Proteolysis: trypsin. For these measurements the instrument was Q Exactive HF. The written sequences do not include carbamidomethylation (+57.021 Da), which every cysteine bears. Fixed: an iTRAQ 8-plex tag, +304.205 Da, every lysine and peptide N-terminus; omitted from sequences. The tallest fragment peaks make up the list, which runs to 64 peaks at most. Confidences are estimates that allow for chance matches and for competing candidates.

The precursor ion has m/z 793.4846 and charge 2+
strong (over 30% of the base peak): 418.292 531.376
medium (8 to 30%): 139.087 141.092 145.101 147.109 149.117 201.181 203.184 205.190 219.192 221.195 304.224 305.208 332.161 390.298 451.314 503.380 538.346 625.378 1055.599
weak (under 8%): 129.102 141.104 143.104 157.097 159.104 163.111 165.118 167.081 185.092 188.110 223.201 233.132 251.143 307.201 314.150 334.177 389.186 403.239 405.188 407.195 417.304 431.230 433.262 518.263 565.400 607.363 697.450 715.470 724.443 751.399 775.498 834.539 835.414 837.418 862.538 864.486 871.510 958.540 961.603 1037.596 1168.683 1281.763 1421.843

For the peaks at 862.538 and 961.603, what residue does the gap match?
Here the gap is 99.065, a match for valine (V) with its residue mass of 99.068.

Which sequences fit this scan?
1) LLPSFVSSK [almost certain]

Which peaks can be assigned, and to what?
451.314: y1; 538.346: y2; 625.378: y3; 724.443: y4; 871.510: y5; 958.540: y6; 1055.599: y7; 1168.683: y8; 418.292: b1; 531.376: b2; 715.470: b4; 862.538: b5; 961.603: b6; 607.363: y3-H2O; 1037.596: y7-H2O; 697.450: b4-H2O; 390.298: a1; 503.380: a2; 157.097: int(PS-CO); 167.081: int(PS-H2O); 185.092: int(PS); 305.208: intact tag

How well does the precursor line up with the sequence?
m/z (calc) = 793.4923; error = -9.7 ppm.